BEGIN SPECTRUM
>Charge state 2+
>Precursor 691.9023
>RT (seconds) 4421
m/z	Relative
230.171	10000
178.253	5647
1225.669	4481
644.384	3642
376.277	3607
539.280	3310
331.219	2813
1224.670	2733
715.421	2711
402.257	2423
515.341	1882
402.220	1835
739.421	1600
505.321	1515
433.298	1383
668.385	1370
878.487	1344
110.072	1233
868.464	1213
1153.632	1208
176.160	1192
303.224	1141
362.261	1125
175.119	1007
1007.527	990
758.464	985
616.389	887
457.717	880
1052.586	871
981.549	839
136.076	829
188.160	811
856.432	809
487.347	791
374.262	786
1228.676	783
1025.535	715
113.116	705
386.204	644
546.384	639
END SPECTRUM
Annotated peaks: 136.076 = imm Y, 230.171 = whole tag, 303.224 = a1, 331.219 = b1, 374.262 = a2, 376.277 = y1, 402.257 = b2, 487.347 = a3, 505.321 = y2, 515.341 = b3, 616.389 = a4, 644.384 = b4, 668.385 = y3, 715.421 = b5, 739.421 = y4, 868.464 = y5, 878.487 = b6, 981.549 = y6, 1007.527 = b7, 1052.586 = y7
Proposed peptide: [TMT6plex]-TALEAYEK[TMT6plex]
Assignment confidence: 0.99
Other contenders: none found
Mods: a TMT 6/10/11-plex tag on the N-terminus and a TMT 6/10/11-plex tag on K8; Formula: C57[13C]8H105N11[15N]2O19; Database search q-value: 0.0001; Protein: Bifunctional purine biosynthesis protein PurH (purH, B8FP05); Residues: 291-298; Neutral mass: 1381.790 Da

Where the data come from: Sample organism: Desulfitobacterium hafniense DCB-2. Recorded for this sample: strain: DCB-2; material: cells; extract: OFF-Gel peptide fraction; fraction: 01. Enzyme: trypsin. Instrument and fragmentation method: Orbitrap Fusion Lumos, HCD.